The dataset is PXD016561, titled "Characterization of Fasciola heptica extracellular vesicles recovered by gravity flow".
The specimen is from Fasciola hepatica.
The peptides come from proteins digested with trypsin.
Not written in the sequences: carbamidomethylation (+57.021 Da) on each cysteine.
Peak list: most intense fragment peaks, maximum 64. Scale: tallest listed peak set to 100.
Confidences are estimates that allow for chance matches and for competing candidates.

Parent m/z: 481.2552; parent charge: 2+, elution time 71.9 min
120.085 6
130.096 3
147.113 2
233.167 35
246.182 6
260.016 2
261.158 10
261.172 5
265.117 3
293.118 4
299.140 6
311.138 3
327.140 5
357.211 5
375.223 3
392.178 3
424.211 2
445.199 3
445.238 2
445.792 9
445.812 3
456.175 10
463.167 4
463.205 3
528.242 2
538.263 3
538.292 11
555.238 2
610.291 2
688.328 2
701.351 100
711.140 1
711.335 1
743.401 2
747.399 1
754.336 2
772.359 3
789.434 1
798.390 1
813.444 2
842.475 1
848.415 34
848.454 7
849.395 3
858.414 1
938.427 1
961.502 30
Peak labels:
y1: 147.113
y2: 246.182
y3: 375.223
y4: 538.292
y5: 701.351
y6: 848.415
b2: 261.158
y3-H2O: 357.211
a2: 233.167
prec: 961.502
int(FY): 311.138
int(YYE): 456.175
Peptide: LFYYEVK
Reliability: firm, 99%
Formula: C49H68N8O12; Backbone bonds with an ion: 6 of 6; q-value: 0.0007; Protein: Merlin/moesin/ezrin/radixin (D915_005937, A0A4E0RBC1); Residues: 102-108; Protein's organism: Fasciola hepatica; Precursor neutral mass: 960.496 Da